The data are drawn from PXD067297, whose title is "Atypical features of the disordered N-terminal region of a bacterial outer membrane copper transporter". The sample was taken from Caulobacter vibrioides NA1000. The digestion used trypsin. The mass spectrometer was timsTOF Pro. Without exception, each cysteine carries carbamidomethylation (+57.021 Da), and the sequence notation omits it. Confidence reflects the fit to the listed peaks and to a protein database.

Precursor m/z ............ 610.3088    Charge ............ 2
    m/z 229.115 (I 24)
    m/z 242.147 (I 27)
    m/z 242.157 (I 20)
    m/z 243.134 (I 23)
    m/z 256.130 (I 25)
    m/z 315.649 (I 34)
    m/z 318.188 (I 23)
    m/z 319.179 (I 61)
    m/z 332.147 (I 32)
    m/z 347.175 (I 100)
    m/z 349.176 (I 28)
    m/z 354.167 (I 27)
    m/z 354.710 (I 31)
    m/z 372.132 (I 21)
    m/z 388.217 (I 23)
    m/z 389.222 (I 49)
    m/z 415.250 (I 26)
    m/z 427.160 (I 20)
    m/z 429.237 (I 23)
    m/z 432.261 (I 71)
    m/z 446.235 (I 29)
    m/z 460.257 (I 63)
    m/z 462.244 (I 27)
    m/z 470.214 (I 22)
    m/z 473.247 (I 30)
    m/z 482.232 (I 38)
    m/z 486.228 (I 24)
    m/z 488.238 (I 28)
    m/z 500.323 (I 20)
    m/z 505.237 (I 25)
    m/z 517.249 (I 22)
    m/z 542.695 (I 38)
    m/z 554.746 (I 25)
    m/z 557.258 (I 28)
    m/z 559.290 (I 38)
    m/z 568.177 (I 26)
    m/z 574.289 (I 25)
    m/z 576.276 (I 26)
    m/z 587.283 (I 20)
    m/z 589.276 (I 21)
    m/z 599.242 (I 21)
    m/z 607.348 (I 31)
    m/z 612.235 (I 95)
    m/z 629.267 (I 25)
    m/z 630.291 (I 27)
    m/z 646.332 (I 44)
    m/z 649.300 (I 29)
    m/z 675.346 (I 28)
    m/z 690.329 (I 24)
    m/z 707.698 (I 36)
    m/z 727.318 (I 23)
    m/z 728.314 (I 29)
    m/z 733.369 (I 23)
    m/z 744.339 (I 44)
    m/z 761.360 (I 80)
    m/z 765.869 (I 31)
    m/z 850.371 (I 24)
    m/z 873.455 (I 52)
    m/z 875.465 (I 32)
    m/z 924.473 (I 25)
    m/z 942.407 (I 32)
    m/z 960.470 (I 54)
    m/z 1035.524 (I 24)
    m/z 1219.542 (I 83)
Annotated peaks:
mz,ion
243.134,y2-NH3
319.179,a4
347.175,b4
388.217,y3
389.222,int AGFI
432.261,a5
460.257,b5
557.258,y5-NH3
574.289,y5
646.332,b6
733.369,a7
761.360,b7
873.455,y7
960.470,b9
Possible identities:
- AAGFIWDAQQL (confidence 99%)
PTMs: none
Formula: C57H82N14O16
Theoretical neutral mass: 1218.6033 Da
Intensity explained: 32%
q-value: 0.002
Precursor neutral mass: 1218.603 Da
Specificity: one end was not made by the enzyme
Order taken from the database: A1-F4, Q10-L11